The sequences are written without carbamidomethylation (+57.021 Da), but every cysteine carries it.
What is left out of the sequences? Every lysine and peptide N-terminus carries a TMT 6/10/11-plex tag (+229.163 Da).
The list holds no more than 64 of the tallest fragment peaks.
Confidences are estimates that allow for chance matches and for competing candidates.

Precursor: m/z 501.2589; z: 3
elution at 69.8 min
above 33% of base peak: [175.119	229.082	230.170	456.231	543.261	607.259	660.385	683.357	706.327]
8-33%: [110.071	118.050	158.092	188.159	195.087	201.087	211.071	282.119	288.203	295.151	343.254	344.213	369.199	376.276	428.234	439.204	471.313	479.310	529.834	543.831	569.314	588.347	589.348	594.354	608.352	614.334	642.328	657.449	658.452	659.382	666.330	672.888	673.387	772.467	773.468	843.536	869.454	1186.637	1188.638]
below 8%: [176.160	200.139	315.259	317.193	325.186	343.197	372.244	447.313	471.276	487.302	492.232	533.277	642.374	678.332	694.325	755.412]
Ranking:
1. M[+15.9949]DDVINISGHR [99%]
PTMs: oxidation on M1; Calculated mass: 1500.7558 Da; Error: -0.6 ppm; Matched intensity: 53%; Backbone bonds with an ion: 8 of 10; Neutral mass: 1500.755 Da; Order not shown by the fragments: M1-D2, G9-H10
Identified fragments: 110.071 imm H | 158.092 y1-NH3 | 175.119 y1 | 230.170 intact tag | 282.119 internal SGH | 295.151 y2-NH3 | 369.199 y3 | 428.234 b2-CH4SO | 439.204 y4-NH3 | 456.231 y4 | 492.232 b2 | 543.261 b3-CH4SO | 569.314 y5 | 607.259 b3 | 642.328 b4-CH4SO | 666.330 y6-NH3 | 678.332 a4 | 683.357 y6 | 706.327 b4 | 755.412 b5-CH4SO | 869.454 b6-CH4SO

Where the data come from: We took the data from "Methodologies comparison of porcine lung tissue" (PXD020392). The sample was obtained from Sus scrofa domesticus. The sample: material: lung tissue; tmt mix: control and hydrogen sulfide inhalation lung samples; fraction: fraction 4. The digestion used trypsin. Mass spectrometer: Orbitrap Fusion Lumos. Fragmentation method: HCD.